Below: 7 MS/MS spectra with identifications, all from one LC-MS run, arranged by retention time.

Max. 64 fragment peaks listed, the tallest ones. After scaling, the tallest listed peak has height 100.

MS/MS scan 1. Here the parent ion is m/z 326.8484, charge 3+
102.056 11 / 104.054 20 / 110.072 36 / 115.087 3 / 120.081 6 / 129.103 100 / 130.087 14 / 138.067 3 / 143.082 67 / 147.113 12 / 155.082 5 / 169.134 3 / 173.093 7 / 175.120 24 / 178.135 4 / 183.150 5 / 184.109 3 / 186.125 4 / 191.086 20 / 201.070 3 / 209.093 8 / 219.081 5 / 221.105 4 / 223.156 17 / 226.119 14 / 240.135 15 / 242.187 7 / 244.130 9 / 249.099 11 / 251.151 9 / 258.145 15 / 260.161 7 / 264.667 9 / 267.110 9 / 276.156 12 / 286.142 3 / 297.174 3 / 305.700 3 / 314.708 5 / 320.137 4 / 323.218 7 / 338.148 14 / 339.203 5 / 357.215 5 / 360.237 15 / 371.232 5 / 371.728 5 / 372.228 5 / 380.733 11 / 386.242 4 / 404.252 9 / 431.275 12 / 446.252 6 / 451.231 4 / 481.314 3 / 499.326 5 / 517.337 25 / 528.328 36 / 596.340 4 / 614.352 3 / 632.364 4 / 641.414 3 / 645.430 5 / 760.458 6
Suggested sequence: SMDKLKEK (confidence 99%)
Modified residues: none; Calculated monoisotopic mass: 977.5216 Da; Mass error: +1.8 ppm; Bond coverage: 7 of 7
Peak annotations: 147.11: y1+ +K, 276.16: y2+ +E, 404.25: y3+ +K, 517.34: y4+ +L, 645.43: y5+ +K, 323.22: y5++, 760.46: y6+ +D, 380.73: y6++, 446.25: y7++ +M, 219.08: b2+ +SM, 129.10: y1-H2O+, 130.09: y1-NH3+, 258.15: y2-H2O+, 386.24: y3-H2O+, 499.33: y4-H2O+, 314.71: y5-NH3++, 371.73: y6-H2O++, 201.07: b2-H2O+, 191.09: a2+, 357.22: int. DKL, 371.23: int. LKE, 102.06: imm(E), 104.05: imm(M)

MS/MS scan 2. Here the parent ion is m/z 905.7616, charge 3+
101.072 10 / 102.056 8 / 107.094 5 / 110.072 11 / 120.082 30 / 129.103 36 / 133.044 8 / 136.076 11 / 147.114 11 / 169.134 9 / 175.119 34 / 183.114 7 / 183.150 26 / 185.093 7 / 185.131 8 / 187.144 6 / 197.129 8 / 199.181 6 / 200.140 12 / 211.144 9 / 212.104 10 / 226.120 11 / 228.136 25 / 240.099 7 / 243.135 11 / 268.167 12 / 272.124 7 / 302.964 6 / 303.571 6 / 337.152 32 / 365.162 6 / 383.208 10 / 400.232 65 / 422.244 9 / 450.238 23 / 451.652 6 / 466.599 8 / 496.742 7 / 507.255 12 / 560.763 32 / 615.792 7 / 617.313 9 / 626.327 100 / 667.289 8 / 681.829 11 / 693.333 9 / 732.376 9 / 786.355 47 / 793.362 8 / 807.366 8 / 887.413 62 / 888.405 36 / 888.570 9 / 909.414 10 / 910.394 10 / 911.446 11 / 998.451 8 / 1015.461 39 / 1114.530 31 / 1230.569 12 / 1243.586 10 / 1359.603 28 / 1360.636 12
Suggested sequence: (-17.03)-QQPLGWSNHQAELEVQTC(+57.02)PEPQR (confidence 99%)
Modified residues: cyclisation to pyroglutamate on the N-terminus and carbamidomethylation on C18; Calculated monoisotopic mass: 2714.2507 Da; Mass error: +4.5 ppm; Bond coverage: 16 of 22
Peak annotations: 175.12: y1+ +R, 400.23: y3+ +PQ, 626.33: y5+ +PE, 786.36: y6+ +C(+57.02), 887.41: y7+ +T, 1015.46: y8+ +Q, 1114.53: y9+ +V, 1243.59: y10+ +E, 911.45: y15++, 240.10: b2+ +(-17.03)-QQ, 337.15: b3+ +P, 450.24: b4+ +L, 507.26: b5+ +G, 693.33: b6+ +W, 1230.57: b11+, 615.79: b11++, 1359.60: b12+ +E, 383.21: y3-NH3+, 998.45: y8-NH3+, 212.10: a2+, 422.24: a4+, 183.15: int. PL-CO, 200.14: int. VQ-CO, 211.14: int. PL, 226.12: int. QP, 228.14: int. VQ, 243.14: int. EL, 268.17: int. PLG, 101.07: imm(Q), 102.06: imm(E), 110.07: imm(H), 133.04: imm(C(cam))

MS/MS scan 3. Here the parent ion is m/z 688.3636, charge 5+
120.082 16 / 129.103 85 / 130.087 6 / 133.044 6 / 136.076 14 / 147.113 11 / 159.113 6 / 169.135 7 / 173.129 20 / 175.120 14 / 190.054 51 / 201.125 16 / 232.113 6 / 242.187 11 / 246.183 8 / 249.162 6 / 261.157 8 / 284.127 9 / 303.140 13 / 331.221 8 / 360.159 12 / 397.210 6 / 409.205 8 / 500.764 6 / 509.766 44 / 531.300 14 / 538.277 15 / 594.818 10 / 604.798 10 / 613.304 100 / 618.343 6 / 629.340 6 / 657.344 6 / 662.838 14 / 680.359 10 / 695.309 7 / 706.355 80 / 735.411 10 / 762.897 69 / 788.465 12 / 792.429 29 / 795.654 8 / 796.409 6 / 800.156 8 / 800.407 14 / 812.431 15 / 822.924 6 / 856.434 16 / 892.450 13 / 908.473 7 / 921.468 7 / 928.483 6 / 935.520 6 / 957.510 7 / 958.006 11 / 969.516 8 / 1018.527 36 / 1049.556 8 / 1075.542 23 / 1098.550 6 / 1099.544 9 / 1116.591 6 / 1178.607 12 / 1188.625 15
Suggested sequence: LKETAENSLKKPVTDC(+57.02)VISVPSFFTDAERR (confidence 90%)
Modified residues: carbamidomethylation on C16; Calculated monoisotopic mass: 3436.7661 Da; Mass error: +4.5 ppm; Bond coverage: 11 of 29
Peak annotations: 175.12: y1+ +R, 331.22: y2+ +R, 531.30: y4+ +AE, 613.30: y10++, 409.21: y10+++, 662.84: y11++ +V, 706.36: y12++ +S, 762.90: y13++ +I, 812.43: y14++ +V, 892.45: y15++ +C(+57.02), 1098.55: y19++, 242.19: b2+ +LK, 957.51: b17++, 695.31: int. PSFFTD, 120.08: imm(F), 133.04: imm(C(cam)), 958.01: b17++ isotope

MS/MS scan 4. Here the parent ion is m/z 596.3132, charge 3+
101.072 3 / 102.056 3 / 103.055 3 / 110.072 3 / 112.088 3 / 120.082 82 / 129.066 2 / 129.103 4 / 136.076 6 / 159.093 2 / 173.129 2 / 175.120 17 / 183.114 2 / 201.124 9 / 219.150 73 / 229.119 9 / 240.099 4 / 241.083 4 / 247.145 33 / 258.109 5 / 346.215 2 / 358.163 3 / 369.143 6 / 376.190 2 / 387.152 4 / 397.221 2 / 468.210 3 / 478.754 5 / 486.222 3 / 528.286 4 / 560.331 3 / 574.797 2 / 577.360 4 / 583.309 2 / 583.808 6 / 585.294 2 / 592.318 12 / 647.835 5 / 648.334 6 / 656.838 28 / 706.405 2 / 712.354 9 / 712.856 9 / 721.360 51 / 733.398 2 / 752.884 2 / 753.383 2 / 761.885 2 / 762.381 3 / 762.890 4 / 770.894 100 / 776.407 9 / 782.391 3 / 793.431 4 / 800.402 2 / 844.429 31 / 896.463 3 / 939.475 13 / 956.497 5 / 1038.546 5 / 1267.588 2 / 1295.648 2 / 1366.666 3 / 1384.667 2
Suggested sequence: VFVEEQVYSEFVRR (confidence 99%)
Modified residues: none; Calculated monoisotopic mass: 1785.9050 Da; Mass error: +7.1 ppm; Bond coverage: 11 of 13
Peak annotations: 175.12: y1+ +R, 577.36: y4+ +FVR, 706.41: y5+ +E, 793.43: y6+ +S, 397.22: y6++, 956.50: y7+ +Y, 478.75: y7++, 528.29: y8++ +V, 592.32: y9++ +Q, 656.84: y10++ +E, 721.36: y11++ +E, 770.89: y12++ +V, 844.43: y13++ +F, 247.15: b2+ +VF, 346.22: b3+ +V, 560.33: y4-NH3+, 776.41: y6-NH3+, 939.48: y7-NH3+, 1038.55: y8-NH3+, 583.31: y9-H2O++, 583.81: y9-NH3++, 1295.65: y10-NH3+, 647.84: y10-H2O++, 712.35: y11-H2O++, 761.89: y12-H2O++, 762.38: y12-NH3++, 219.15: a2+, 201.12: int. VE-CO, 229.12: int. VE, 240.10: int. EQ-H2O, 258.11: int. EQ, 358.16: int. VEE, 369.14: int. EEQ-H2O, 376.19: int. FVE, 387.15: int. EEQ, 486.22: int. VEEQ, 101.07: imm(Q), 102.06: imm(E), 112.09: imm(R-NH3), 120.08: imm(F), 136.08: imm(Y), 648.33: y10-H2O++ isotope, 712.86: y11-H2O++ isotope, 762.89: y12-NH3++ isotope

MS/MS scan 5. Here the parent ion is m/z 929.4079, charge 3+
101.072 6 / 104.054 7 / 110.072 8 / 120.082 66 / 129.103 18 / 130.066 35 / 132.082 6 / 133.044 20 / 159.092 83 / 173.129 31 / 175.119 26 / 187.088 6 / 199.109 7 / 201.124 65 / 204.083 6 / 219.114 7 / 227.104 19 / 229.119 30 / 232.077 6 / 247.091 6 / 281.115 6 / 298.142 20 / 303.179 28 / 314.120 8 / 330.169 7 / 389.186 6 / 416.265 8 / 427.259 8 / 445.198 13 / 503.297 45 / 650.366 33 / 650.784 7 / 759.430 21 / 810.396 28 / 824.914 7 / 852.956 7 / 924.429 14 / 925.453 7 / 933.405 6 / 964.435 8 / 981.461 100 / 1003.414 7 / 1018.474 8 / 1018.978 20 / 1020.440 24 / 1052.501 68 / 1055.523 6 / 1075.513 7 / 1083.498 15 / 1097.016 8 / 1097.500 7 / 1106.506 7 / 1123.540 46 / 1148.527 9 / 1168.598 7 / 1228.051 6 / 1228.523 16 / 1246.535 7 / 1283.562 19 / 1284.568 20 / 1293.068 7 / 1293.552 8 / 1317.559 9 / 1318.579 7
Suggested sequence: DLTDMDKNSPEAWC(+57.02)AAGNC(+57.02)FSLQR (confidence 99%)
Modified residues: carbamidomethylation on C14 and carbamidomethylation on C19; Calculated monoisotopic mass: 2785.1894 Da; Mass error: +4.5 ppm; Bond coverage: 18 of 23
Peak annotations: 175.12: y1+ +R, 303.18: y2+ +Q, 416.27: y3+ +L, 503.30: y4+ +S, 650.37: y5+ +F, 810.40: y6+ +C(+57.02), 924.43: y7+ +N, 981.46: y8+ +G, 1052.50: y9+ +A, 1123.54: y10+ +A, 1283.56: y11+ +C(+57.02), 229.12: b2+ +DL, 330.17: b3+ +T, 445.20: b4+ +D, 933.41: b8+, 1020.44: b9+ +S, 1246.54: b11+ +PE, 1317.56: b12+ +A, 964.44: y8-NH3+, 1106.51: y10-NH3+, 1003.41: b9-NH3+, 1228.52: b11-H2O+, 650.78: b12-NH3++, 201.12: a2+, 199.11: int. PE-CO, 204.08: int. C(+57.02)A-CO, 227.10: int. PE, 232.08: int. C(+57.02)A, 298.14: int. PEA, 101.07: imm(Q), 104.05: imm(M), 120.08: imm(F), 133.04: imm(C(cam)), 159.09: imm(W), 1284.57: y11+ isotope

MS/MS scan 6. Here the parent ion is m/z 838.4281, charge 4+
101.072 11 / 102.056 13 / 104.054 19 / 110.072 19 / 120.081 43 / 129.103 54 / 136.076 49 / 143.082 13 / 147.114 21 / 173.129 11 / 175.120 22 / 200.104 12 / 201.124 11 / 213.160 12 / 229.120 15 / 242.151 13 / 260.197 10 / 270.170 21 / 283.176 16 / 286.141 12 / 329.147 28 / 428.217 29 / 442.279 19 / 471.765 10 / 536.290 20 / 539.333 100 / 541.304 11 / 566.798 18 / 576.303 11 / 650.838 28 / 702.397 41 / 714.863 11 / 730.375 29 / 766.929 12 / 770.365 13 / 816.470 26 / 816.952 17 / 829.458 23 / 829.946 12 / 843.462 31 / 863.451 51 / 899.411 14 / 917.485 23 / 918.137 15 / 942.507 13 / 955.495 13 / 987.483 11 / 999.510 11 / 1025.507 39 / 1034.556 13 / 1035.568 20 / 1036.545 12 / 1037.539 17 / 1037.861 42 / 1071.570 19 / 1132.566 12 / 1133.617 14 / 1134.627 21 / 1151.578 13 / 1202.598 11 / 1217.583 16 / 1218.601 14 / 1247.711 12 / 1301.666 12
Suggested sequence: SLKSGDAAIVEMVPGKPMC(+57.02)VESFSQYPPLGR (confidence 90%)
Modified residues: carbamidomethylation on C19; Calculated monoisotopic mass: 3349.6509 Da; Mass error: +9.7 ppm; Bond coverage: 14 of 30
Peak annotations: 175.12: y1+ +R, 442.28: y4+ +PLG, 539.33: y5+ +P, 270.17: y5++, 702.40: y6+ +Y, 917.49: y8+ +SQ, 1151.58: y10+ +SF, 576.30: y10++, 770.37: y13++ +C(+57.02)VE, 1025.51: y18++, 201.12: b2+ +SL, 730.38: b8+, 843.46: b9+ +I, 471.77: b10++ +V, 1071.57: b11+ +E, 536.29: b11++, 1202.60: b12+ +M, 1301.67: b13+ +V, 1217.58: b23++, 286.14: b6-NH3++, 173.13: a2+, 143.08: int. AA, 213.16: int. IV, 229.12: int. VE, 283.18: int. PGK, 101.07: imm(Q), 102.06: imm(E), 104.05: imm(M), 120.08: imm(F), 136.08: imm(Y)

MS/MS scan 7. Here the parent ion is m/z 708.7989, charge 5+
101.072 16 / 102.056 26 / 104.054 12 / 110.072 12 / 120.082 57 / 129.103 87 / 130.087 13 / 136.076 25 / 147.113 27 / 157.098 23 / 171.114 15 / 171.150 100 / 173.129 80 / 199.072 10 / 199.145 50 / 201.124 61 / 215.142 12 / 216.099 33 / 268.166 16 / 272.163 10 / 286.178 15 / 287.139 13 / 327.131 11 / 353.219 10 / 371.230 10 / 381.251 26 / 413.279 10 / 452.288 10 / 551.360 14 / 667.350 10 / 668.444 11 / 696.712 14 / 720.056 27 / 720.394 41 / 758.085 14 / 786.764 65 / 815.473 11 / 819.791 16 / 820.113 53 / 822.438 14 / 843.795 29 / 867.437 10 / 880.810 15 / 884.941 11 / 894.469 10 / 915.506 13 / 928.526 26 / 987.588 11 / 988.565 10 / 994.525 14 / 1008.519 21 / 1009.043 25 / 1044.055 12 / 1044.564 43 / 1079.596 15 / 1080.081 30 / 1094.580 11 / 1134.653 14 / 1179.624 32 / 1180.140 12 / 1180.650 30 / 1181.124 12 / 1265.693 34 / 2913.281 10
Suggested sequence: VVSILGVESQAVSLAAC(+57.02)HLLQVMFDALKEGVKK (confidence 90%)
Modified residues: carbamidomethylation on C17; Calculated monoisotopic mass: 3538.9255 Da; Mass error: +9.2 ppm; Bond coverage: 12 of 32
Peak annotations: 147.11: y1+ +K, 987.59: y9+, 1134.65: y10+ +F, 1265.69: y11+ +M, 928.53: y16++, 1044.06: y18++ +AC(+57.02), 1079.60: y19++ +A, 720.06: y19+++, 1179.62: y21++ +SL, 786.76: y21+++, 819.79: y22+++ +V, 199.15: b2+ +VV, 286.18: b3+ +S, 668.44: b7+, 129.10: y1-H2O+, 130.09: y1-NH3+, 272.16: y5-NH3++, 268.17: b3-H2O+, 381.25: b4-H2O+, 551.36: b6-H2O+, 1080.08: b21-NH3++, 171.15: a2+, 1180.65: p+++, 157.10: int. GV, 171.11: int. LG, 173.13: int. SI-CO, 201.12: int. SI, 216.10: int. SQ, 353.22: int. LKE-H2O, 371.23: int. LKE, 413.28: int. VSIL, 101.07: imm(Q), 102.06: imm(E), 104.05: imm(M), 110.07: imm(H), 120.08: imm(F), 720.39: y19+++ isotope

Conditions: The sample is from Homo sapiens. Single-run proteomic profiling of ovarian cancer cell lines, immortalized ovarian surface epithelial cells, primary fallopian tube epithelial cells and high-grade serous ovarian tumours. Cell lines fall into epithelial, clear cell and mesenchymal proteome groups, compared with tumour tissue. Sample conditions: material: cell line; strain: OVCA433. Protein digestion was performed with trypsin. The fragmentation method was HCD.